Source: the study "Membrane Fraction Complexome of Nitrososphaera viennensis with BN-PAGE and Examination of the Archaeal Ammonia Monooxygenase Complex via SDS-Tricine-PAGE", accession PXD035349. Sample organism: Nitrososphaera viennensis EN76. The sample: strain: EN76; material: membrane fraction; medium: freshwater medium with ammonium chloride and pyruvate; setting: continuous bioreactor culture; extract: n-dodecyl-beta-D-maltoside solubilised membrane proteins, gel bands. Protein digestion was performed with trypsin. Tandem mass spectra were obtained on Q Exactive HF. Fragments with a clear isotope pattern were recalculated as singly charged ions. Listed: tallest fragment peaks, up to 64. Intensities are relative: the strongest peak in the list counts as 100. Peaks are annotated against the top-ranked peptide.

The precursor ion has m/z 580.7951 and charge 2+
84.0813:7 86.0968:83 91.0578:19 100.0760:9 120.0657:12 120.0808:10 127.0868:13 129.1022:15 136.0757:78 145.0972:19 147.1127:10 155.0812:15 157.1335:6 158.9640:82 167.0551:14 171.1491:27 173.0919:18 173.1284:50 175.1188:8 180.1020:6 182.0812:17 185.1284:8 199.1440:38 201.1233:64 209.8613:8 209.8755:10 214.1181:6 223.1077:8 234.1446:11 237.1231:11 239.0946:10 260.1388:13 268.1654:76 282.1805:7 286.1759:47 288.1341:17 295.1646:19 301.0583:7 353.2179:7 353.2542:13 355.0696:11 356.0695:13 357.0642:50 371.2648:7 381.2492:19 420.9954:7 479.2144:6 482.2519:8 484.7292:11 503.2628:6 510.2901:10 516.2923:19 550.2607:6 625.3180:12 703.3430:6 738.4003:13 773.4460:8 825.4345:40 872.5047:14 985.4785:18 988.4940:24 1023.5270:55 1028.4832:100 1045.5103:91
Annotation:
147.1127,y1
234.1446,y2
510.2901,y4
625.3180,y5
738.4003,y6
825.4345,y7
988.4940,y8
173.0919,b2
129.1022,y1-H2O
155.0812,b2-H2O
145.0972,a2
479.2144,int. YSLD
84.0813,immonium K-NH3
86.0968,immonium L/I
136.0757,immonium Y
Plausible peptides:
1. ATYSLDYLSK, probability 99%
Modified residues: none | Calculated mass: 1159.5761 Da | From protein: DNA polymerase sliding clamp (pcn, A0A060HU81) | Measured neutral mass: 1159.576 Da